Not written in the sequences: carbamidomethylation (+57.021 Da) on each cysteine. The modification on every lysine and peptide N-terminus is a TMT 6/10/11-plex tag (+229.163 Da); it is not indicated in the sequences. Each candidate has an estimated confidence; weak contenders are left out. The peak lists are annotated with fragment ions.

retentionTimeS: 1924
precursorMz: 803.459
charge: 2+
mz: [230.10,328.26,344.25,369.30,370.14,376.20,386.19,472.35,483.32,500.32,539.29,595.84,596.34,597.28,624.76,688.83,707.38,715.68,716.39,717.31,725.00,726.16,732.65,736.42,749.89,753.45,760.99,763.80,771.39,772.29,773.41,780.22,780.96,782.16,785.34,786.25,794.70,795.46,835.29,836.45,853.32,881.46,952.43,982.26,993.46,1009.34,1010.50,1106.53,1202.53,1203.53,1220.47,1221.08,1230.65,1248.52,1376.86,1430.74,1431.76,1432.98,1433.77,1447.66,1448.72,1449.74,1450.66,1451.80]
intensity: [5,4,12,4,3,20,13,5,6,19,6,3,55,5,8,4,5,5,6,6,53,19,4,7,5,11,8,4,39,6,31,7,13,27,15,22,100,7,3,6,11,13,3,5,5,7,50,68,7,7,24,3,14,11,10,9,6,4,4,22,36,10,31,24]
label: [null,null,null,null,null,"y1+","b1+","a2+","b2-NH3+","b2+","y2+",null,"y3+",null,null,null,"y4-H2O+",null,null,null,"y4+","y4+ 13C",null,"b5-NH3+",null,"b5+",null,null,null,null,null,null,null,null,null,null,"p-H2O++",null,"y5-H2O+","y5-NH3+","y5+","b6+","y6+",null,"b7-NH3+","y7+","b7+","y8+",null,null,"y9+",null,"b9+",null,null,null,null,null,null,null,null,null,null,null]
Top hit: RNPGVQEGYK - firm
PTMs: only the fixed ones
Elemental formula: C65[13C]8H118N18[15N]2O20
Monoisotopic mass: 1604.9040 Da
Intensity explained: 54%
Bond coverage: 9 of 9
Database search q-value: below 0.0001
Protein match: Bifunctional phosphoribosylaminoimidazole carboxylase/phosphoribosylaminoimidazole succinocarboxamide synthetase (Paics, Q9DCL9)
Protein positions: 111-120
Taxon: Mus musculus
Measured neutral mass: 1604.903 Da
Residues whose order the peaks leave open: none

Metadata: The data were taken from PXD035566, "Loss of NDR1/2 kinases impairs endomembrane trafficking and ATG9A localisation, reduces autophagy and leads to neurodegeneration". The sample was taken from Mus musculus. Proteins were digested with trypsin. The fragmentation method was CID, and the measurements were made on Orbitrap Eclipse. Expect fragment mass errors of up to 0.5 m/z.